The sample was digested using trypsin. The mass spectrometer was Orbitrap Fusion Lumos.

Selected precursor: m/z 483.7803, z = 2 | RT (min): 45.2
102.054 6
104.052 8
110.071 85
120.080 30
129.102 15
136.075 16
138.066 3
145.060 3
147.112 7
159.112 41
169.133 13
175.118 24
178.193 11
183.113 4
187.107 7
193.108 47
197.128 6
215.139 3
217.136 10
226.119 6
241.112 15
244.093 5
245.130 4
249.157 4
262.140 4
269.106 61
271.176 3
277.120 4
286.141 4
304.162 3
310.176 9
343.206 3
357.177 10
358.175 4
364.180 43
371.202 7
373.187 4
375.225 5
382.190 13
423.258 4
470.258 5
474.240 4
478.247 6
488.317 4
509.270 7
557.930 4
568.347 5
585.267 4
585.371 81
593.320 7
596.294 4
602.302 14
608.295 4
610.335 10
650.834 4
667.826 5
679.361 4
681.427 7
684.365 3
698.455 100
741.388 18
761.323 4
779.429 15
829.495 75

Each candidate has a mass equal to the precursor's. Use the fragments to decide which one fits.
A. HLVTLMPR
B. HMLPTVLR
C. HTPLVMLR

HMLPTVLR, option B.

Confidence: secure
Peak labels: y6 = 698.455; imm H = 110.071; y5 = 585.371; y7 = 829.495; b2 = 269.106; b3-H2O = 364.180; y1 = 175.118; a2 = 241.112; b3 = 382.190; internal ML-CO = 217.136; imm M = 104.052; y6-NH3 = 681.427; y5-NH3 = 568.347; b6 = 679.361; y4 = 488.317; internal ML = 245.130; y2-NH3 = 271.176